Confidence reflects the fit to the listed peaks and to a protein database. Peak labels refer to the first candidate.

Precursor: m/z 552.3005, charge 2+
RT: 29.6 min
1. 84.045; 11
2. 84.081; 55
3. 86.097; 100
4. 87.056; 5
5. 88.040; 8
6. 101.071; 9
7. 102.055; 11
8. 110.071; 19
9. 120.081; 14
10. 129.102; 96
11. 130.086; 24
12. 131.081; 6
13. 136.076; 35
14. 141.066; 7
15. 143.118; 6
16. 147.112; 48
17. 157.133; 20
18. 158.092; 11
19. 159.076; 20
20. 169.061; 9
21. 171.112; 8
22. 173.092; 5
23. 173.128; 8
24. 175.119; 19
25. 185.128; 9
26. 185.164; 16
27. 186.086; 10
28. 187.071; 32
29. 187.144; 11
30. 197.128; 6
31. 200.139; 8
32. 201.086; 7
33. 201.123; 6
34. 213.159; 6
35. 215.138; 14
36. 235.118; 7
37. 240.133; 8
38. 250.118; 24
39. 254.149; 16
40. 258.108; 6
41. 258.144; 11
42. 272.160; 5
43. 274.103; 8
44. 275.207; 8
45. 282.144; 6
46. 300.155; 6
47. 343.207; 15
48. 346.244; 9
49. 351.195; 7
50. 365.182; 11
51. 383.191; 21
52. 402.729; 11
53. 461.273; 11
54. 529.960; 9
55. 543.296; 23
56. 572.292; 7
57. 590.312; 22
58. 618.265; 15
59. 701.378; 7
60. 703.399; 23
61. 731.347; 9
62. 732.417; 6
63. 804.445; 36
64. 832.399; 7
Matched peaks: {"147.112": "y1 +K", "275.207": "y2 +K", "346.244": "y3 +A", "461.273": "y4 +D", "590.312": "y5 +E", "703.399": "y6 +L", "804.445": "y7 +T", "402.729": "y7++", "187.071": "b2 +EG", "300.155": "b3 +I", "129.102": "y1-H2O", "130.086": "y1-NH3", "169.061": "b2-H2O", "282.144": "b3-H2O", "383.191": "b4-H2O", "102.055": "a1", "159.076": "a2", "272.160": "a3", "543.296": "precursor-H2O++", "143.118": "int. GI-CO", "171.112": "int. GI", "187.144": "int. IT-CO", "197.128": "int. IT-H2O", "200.139": "int. AK", "215.138": "int. IT", "84.045": "immonium E-H2O", "84.081": "immonium K-NH3", "86.097": "immonium L/I", "88.040": "immonium D"}
Peptide call: EGITLEDAKK
Confidence: very strong
Other candidates: none
Molecular formula: C47H82N12O18 | Calculated mass: 1102.5870 Da | Precursor error: -0.5 ppm | Matched intensity: 63% | Observed mass: 1102.586 Da

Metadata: The protein sample was treated with trypsin for digestion.